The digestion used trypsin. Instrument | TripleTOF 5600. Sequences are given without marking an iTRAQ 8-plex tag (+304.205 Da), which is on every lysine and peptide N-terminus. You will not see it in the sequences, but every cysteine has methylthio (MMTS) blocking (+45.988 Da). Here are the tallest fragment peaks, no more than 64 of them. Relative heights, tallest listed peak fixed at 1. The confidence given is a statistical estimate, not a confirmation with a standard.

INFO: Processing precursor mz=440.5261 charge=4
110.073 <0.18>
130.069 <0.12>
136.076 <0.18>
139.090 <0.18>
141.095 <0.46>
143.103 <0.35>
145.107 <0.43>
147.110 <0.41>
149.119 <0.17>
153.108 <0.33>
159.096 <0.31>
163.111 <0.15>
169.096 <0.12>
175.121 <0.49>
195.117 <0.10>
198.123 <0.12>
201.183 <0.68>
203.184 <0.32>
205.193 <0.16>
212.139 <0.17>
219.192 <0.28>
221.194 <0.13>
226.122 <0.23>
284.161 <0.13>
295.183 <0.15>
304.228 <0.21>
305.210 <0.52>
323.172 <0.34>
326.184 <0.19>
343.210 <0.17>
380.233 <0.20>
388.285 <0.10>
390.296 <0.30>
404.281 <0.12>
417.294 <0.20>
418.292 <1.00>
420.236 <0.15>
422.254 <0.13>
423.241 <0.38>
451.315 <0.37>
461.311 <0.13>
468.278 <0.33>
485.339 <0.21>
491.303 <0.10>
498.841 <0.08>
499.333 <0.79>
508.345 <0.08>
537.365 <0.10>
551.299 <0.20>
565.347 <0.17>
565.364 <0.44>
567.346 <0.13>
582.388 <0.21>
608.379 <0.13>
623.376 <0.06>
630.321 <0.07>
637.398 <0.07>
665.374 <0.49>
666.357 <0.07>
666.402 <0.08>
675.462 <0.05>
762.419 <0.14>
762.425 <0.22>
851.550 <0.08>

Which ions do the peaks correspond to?
y1+ +R at 175.121, y3+ +PA at 343.210, y6+ +PQP at 665.374, y7+ +P at 762.425, b1+ +L at 418.292, b2+ +F at 565.364, b3++ +K at 499.333, y3-NH3+ at 326.184, y4-H2O+ at 422.254, y4-NH3+ at 423.241, y5-NH3+ at 551.299, a1+ at 390.296, a2+ at 537.365, int(PPQ) at 323.172, tag ion at 305.210

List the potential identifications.
LFKPPQPPAR
Reliability: very strong

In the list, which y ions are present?
y1, y3, y6 and y7.

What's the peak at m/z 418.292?
Assignment for m/z 418.292: b1+, i.e. the first residue (L), charge 1+.